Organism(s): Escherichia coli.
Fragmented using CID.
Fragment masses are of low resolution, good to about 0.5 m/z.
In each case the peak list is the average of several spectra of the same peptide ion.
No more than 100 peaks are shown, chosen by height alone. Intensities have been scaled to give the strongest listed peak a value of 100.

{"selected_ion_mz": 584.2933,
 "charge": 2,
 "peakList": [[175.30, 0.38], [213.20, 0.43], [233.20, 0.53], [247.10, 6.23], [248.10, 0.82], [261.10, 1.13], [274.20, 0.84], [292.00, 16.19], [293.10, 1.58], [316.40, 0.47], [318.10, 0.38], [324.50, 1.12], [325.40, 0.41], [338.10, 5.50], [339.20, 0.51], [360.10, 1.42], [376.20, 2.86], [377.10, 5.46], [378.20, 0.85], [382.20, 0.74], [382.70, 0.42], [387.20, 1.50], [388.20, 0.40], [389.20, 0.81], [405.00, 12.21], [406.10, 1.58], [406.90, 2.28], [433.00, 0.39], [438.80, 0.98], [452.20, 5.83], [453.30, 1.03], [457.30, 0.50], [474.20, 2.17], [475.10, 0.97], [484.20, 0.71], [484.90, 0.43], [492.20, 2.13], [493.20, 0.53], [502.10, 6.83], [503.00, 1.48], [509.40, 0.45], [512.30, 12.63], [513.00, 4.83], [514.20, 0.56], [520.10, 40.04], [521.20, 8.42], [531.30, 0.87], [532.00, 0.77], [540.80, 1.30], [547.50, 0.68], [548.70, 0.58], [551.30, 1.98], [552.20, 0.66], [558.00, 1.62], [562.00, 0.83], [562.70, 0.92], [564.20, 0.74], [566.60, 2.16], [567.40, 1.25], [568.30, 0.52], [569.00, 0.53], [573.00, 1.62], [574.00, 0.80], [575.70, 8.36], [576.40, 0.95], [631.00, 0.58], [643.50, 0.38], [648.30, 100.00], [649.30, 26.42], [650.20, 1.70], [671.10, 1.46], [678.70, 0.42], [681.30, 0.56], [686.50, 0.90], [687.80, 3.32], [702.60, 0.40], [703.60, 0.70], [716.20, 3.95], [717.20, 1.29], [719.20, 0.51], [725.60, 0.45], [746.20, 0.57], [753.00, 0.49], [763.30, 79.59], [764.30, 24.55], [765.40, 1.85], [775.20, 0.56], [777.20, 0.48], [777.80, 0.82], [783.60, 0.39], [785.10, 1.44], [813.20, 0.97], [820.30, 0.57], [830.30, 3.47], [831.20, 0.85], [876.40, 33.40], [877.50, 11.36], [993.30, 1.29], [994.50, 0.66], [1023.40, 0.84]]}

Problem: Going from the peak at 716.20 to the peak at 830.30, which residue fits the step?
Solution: Observed difference: 114.10. Matching residue: asparagine (N). Residue mass: 114.04.

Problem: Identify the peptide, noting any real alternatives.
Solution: SGFLDPVNYR
Conf.: 99%

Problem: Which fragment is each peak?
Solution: b3 at 292.00, y2 at 338.10, a4 at 377.10, b4 at 405.00, b4 isotope at 406.10, y3 at 452.20, y3 isotope at 453.30, a5 at 492.20, b5-H2O at 502.10, b5-H2O isotope at 503.00, y8^2 at 512.30, b5 at 520.10, b5 isotope at 521.20, y5 at 648.30, y5 isotope at 649.30, b7 at 716.20, b7 isotope at 717.20, y6 at 763.30, y6 isotope at 764.30, b8 at 830.30, b8 isotope at 831.20, y7 at 876.40, y7 isotope at 877.50

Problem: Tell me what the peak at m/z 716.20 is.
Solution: You are looking at b7 at m/z 716.20, which corresponds to the first 7 residues (SGFLDPV), charge 1+.

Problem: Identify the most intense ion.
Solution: It is y5 at m/z 648.30: the last 5 residues (PVNYR), charge 1+.

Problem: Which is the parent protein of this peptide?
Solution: Outer membrane protein Slp (slp, P37194), residues 99 to 108.